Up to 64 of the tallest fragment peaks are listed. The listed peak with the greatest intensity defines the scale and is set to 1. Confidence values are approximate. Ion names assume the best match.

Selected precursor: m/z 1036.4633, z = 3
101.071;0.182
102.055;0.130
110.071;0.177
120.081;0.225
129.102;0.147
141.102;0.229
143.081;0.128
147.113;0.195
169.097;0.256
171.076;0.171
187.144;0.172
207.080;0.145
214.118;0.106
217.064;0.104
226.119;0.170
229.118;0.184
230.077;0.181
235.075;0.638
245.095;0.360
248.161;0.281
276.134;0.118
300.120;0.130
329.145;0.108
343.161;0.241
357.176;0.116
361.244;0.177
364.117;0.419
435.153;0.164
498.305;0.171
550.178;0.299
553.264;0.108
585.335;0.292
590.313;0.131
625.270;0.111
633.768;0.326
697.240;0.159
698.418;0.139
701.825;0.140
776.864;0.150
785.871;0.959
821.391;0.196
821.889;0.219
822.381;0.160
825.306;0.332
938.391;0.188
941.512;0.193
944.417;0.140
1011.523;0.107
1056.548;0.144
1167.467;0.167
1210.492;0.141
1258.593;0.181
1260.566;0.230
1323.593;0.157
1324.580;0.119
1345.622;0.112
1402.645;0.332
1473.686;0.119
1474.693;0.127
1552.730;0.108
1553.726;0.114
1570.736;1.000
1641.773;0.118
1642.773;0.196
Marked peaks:
101.071	immonium Q
102.055	immonium E
110.071	immonium H
120.081	immonium F
129.102	y1-H2O+
141.102	int AP-CO
143.081	int AA
147.113	y1+
169.097	int AP
171.076	b2-CH4SO+
207.080	a2+
214.118	int NV
217.064	b2-H2O+
226.119	int PAG
229.118	int LD
230.077	int DN
235.075	b2+
248.161	y2+
276.134	int FQ
300.120	b3-CH4SO+
329.145	int DNV
343.161	int LDN
357.176	int QLD
361.244	y3+
364.117	b3+
435.153	b4+
498.305	y4+
550.178	b5+
585.335	y5+
698.418	y6+
701.825	y13++
776.864	y15-H2O++
785.871	y15++
821.391	y16++
821.889	y16++ M+1
825.306	b7+
938.391	b8+
941.512	y8+
1167.467	b10+
1258.593	y11+
1345.622	y12+
1402.645	y13+
1473.686	y14+
1474.693	y14+ M+1
1552.730	y15-H2O+
1553.726	y15-H2O+ M+1
1570.736	y15+
1641.773	y16+
1642.773	y16+ M+1
Sequences that fit:
1. M[Oxidation]SEADFQLDNVEAAPAGSSDDNELSHITK [secure]
Formula: C128H199N35O53S
Bond coverage: 20 of 28
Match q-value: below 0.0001
Source protein: Something about silencing protein 10 (Sas10, Q9I7W5)
Protein's organism: Drosophila melanogaster
Stretches of unproven order: M1-S2, F6-Q7, D9-N10, V11-A13, S19-D21, N22-E23

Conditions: The sample under study is from Drosophila melanogaster. Peptides were produced with trypsin as the protease. Fragmentation: HCD; instrument: Q Exactive.